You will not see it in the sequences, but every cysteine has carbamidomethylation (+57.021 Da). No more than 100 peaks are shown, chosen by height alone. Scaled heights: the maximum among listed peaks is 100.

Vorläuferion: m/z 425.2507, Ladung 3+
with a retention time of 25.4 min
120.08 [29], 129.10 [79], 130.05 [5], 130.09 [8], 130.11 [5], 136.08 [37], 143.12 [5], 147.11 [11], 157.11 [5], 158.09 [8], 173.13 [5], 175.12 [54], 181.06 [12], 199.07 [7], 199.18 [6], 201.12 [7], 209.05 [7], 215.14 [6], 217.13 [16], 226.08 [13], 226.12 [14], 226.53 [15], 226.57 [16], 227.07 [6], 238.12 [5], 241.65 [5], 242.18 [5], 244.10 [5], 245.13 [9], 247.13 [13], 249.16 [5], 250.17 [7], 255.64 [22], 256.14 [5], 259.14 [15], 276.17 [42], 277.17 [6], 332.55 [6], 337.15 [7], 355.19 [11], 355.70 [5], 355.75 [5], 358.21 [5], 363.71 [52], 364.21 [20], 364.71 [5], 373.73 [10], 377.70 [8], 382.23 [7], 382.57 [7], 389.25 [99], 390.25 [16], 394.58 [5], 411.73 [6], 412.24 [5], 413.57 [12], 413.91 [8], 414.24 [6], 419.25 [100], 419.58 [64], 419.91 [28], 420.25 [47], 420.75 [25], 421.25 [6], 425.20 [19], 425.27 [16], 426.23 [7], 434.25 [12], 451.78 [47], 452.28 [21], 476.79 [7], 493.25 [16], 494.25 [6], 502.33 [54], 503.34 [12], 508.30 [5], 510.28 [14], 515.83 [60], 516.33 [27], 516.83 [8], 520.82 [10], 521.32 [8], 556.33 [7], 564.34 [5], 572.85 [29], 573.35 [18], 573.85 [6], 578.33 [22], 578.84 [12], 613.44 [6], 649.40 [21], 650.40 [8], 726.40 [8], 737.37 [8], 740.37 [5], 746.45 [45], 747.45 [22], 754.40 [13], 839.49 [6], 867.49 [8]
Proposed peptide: ENKRPFLITR
ID confidence: near certain
Modifications: none; Error: +0.0 ppm; Cleavages seen: 9 of 9; Protein match: Family 31 glycosyl hydrolase, alpha-glucosidase (Ferpe_1831, H9UED9); Residues: 404-413; Protein's organism: Fervidobacterium pennivorans; Order taken from the database: none
Fragment matches: {"120.08": "Imm-F", "157.11": "y1-H2O", "158.09": "y1-NH3", "175.12": "y1", "215.14": "internal IT", "217.13": "internal PF-CO", "226.08": "b2-H2O", "227.07": "b2-NH3", "244.10": "b2", "245.13": "internal PF", "255.64": "b4-H2O 2+", "256.14": "b4-H2O 2+ isotope", "259.14": "y2-NH3", "276.17": "y2", "277.17": "y2 isotope", "358.21": "internal PFL", "373.73": "y6 2+", "377.70": "b6-H2O 2+", "382.23": "y9 3+", "382.57": "y9 3+ isotope", "389.25": "y3", "390.25": "y3 isotope", "419.25": "precursor-H2O 3+", "419.58": "precursor-H2O 3+ isotope", "419.91": "precursor-H2O 3+ 2nd isotope", "434.25": "b7-H2O 2+", "451.78": "y7 2+", "452.28": "y7 2+ isotope", "502.33": "y4", "503.34": "y4 isotope", "510.28": "b4-H2O", "515.83": "y8 2+", "516.33": "y8 2+ isotope", "516.83": "y8 2+ 2nd isotope", "564.34": "y9-NH3 2+", "572.85": "y9 2+", "573.35": "y9 2+ isotope", "573.85": "y9 2+ 2nd isotope", "649.40": "y5", "650.40": "y5 isotope", "746.45": "y6", "747.45": "y6 isotope", "754.40": "b6-H2O", "867.49": "b7-H2O"}

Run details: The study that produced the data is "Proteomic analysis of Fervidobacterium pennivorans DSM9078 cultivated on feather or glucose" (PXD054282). The sample material stems from Fervidobacterium pennivorans DSM 9078. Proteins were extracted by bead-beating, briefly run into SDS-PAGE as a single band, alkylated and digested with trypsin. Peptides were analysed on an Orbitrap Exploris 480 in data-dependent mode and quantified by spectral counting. Experimental condition: strain: DSM 9078; genome: CP003260. For digestion, trypsin was used. Spectra from Orbitrap Exploris 480.